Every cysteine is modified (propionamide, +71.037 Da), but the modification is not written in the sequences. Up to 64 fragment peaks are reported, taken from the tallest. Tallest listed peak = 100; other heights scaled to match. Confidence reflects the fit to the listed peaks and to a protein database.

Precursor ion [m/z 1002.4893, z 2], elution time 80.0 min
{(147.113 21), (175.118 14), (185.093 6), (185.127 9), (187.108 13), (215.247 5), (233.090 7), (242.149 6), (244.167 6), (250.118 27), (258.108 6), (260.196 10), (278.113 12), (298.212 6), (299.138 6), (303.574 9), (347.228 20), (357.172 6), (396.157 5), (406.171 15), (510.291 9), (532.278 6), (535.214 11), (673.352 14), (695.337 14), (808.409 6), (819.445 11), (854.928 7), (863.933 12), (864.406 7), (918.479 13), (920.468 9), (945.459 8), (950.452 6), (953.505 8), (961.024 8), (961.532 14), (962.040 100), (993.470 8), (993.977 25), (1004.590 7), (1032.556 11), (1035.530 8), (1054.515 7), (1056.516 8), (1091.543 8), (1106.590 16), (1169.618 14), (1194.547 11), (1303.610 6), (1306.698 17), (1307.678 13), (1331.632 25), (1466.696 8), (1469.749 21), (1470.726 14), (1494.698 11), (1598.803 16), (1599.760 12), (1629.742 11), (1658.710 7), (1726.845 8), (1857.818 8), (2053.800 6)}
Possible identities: unassigned

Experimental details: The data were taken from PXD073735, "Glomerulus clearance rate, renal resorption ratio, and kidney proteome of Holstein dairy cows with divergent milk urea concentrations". Organism of origin: Bos taurus. Recorded for this sample: strain: German Holstein; material: kidney cortex and medulla; medium: total mixed ration, 15% crude protein. Proteins were digested with trypsin. The experiment used Q Exactive HF as its mass spectrometer.